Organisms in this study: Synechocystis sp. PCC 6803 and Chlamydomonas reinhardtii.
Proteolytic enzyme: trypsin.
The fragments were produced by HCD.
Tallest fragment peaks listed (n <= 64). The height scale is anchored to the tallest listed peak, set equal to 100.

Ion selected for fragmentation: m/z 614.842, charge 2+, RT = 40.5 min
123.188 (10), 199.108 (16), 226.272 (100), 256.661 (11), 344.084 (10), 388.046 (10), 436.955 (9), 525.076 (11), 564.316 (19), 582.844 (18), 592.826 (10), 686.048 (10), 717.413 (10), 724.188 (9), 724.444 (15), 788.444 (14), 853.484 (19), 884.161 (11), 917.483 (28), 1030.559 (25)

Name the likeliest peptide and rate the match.
TPLEALRPGM(+15.99)K (0.99)

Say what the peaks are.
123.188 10 ?
199.108 16 b2+
226.272 100 ?
256.661 11 ?
344.084 10 ?
388.046 10 ?
436.955 9 ?
525.076 11 ?
564.316 19 y10++
582.844 18 prec-CH4SO++
592.826 10 ?
686.048 10 ?
717.413 10 y6+
724.188 9 ?
724.444 15 y7-CH4SO+
788.444 14 y7+
853.484 19 y8-CH4SO+
884.161 11 ?
917.483 28 y8+
1030.559 25 y9+

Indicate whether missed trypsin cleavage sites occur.
The peptide contains none.

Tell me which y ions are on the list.
y6, y7, y8, y9 and y10.

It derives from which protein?
Ribosomal protein S1 homologue (S1, Q70DX8, Chlamydomonas reinhardtii), residues 180 to 190.

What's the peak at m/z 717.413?
The ion y6+ accounts for m/z 717.413: the last 6 residues (LRPGMK), charge 1+.